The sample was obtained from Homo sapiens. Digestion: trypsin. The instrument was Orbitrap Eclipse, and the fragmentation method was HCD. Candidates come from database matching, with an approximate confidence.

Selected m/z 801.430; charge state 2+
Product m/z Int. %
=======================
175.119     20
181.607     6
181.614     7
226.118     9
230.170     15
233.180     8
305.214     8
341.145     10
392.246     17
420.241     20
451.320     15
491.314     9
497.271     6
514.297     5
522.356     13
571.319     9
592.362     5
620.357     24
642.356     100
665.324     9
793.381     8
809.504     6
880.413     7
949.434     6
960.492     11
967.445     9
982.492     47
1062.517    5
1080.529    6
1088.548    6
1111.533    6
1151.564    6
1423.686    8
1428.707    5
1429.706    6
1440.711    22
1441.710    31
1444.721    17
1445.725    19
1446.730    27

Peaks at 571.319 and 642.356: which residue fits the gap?
The step is 71.037; alanine (A) has residue mass 71.037 and matches it.

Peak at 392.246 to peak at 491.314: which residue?
It works out to 99.068, which fits valine (V) (residue mass 99.068).

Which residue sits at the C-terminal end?
Arginine, i.e. R.

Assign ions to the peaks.
175.119 y(1) +R, 514.297 y(4) +PLE, 571.319 y(5) +G, 642.356 y(6) +A, 982.492 y(9) +PQD, 1111.533 y(10) +E, 392.246 b(1) +(+304.21)-S, 491.314 b(2) +V, 620.357 b(3) +E, 960.492 b(6) +PQD, 1088.548 b(8) +AG, 497.271 y(4)-NH3, 592.362 a(3), 226.118 internal-PQ, 341.145 internal-PQD, 305.214 intact tag

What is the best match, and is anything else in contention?
1. (+304.21)-SVEPQDAGPLER, probability 99%

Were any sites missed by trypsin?
None present.

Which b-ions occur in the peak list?
b1, b2, b3, b6 and b8.

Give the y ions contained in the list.
y1, y4, y5, y6, y9 and y10.

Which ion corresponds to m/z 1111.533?
The ion observed at m/z 1111.533 is y(10). It represents the last 10 residues (EPQDAGPLER), charge 1+.